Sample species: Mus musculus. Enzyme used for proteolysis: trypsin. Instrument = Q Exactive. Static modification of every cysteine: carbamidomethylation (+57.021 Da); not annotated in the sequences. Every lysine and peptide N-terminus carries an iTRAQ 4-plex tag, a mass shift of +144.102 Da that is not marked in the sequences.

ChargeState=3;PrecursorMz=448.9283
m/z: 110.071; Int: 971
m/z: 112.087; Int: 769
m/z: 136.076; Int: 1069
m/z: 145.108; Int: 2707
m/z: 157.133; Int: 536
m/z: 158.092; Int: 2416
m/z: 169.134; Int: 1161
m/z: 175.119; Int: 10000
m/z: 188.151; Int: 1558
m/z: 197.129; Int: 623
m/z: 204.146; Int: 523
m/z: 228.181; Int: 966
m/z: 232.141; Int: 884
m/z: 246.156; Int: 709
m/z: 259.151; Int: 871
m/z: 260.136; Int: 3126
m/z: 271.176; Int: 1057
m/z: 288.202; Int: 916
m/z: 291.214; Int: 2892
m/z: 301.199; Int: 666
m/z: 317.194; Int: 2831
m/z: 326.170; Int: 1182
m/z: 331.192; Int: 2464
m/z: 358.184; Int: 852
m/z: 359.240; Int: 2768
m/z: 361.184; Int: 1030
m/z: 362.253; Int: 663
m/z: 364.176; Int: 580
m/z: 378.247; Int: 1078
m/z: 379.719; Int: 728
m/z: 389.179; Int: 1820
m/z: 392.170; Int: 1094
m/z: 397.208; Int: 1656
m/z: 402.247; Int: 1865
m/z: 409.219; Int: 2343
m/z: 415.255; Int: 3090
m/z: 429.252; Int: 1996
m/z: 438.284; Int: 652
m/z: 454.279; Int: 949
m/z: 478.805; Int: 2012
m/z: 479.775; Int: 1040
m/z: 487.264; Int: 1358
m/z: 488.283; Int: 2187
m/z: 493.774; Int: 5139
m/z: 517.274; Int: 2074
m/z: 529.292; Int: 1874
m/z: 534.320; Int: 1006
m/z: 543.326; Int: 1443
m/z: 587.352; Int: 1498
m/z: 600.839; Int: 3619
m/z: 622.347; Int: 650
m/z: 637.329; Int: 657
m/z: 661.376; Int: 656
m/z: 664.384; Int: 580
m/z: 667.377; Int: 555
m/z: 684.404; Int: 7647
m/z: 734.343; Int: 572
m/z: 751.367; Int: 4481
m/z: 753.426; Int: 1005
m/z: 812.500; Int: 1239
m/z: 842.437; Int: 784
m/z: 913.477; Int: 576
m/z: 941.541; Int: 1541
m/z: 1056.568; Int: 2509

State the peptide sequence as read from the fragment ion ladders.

The precursor ion (m/z 448.9283, charge 3+) has a neutral mass of 1343.763 Da.

Take water plus a proton (19.018) as the start and read the y series from the C-terminus:
y1 175.119: +156.101 = R
y2 288.202: +113.083 = L/I
y3 359.240: +71.038 = A
y4 488.283: +129.043 = E
y5 587.352: +99.069 = V
y6 684.404: +97.052 = P
Step from the final y ion to the whole peptide (MH+): 660.37 = an open gap

The b series is read from the N-terminus and starts from a proton (1.007):
b1 260.136: +259.129 = D with the terminal +144.10
b2 389.179: +129.043 = E
b3 661.376: +272.197 = K(+144.10)

Peptide matched to the spectrum: DEKPVEAIR, computed mass 1343.765 Da. The ladders do not distinguish L from I.

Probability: 99%
Annotation:
y1 175.119
y6 684.404
b6(2+) 493.774
b1 260.136
y3 359.240
tag ion 145.108
b3(2+) 331.192
y1-NH3 158.092
y4 488.283
y7(2+) 478.805
b5(2+) 429.252
b7(2+) 529.292
EK internal 402.247
b2 389.179
PVEA internal 397.208
y5 587.352
y8(2+) 543.326
PVE internal 326.170
PV-CO internal 169.134
y2-NH3 271.176
a2 361.184
y8-H2O(2+) 534.320
y2 288.202
a1 232.141
immonium R-NH3 112.087
b4(2+) 379.719
b3 661.376
PV internal 197.129
y6-NH3 667.377